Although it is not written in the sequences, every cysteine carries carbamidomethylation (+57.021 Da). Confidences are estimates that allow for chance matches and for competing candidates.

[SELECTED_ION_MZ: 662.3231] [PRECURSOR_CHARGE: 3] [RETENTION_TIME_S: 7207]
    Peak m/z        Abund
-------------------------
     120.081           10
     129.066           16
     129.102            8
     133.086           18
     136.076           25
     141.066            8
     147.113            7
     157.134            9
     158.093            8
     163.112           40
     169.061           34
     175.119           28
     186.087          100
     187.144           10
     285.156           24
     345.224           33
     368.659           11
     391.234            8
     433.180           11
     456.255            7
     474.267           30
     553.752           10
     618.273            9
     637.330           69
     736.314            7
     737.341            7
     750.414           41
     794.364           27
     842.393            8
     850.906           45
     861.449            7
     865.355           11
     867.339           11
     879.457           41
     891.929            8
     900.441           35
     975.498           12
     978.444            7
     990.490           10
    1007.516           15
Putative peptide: GQVLNSDELQELYEGLR plus a sodium ion in place of a proton (+21.982 Da), site not determined
Conf.: probable, 90%
Runners-up: none
Protein match: Pyridoxal kinase (PDXK, O00764)
Precursor neutral mass: 1983.947 Da
Annotated peaks: {"186.087": "b2", "637.330": "y5", "850.906": "y14 2+", "879.457": "y7", "750.414": "y6", "900.441": "y15 2+", "169.061": "b2-NH3", "345.224": "y3", "474.267": "y4", "175.119": "y1", "794.364": "y13 2+", "136.076": "immonium Y", "285.156": "b3", "1007.516": "y8", "990.490": "y8-NH3", "842.393": "y14-NH3 2+", "158.093": "a2", "891.929": "y15-NH3 2+", "737.341": "y12 2+", "456.255": "y4-H2O", "978.444": "b9", "861.449": "y7-H2O"}

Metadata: The origin of the sample is Homo sapiens. Conditions of this sample: strain: MOLM-14; material: cells; genotype: NRAS G12C; extract: multiplexed kinase inhibitor bead enrichment. The proteins underwent trypsin digestion. Which instrument and fragmentation? Q Exactive HF and HCD.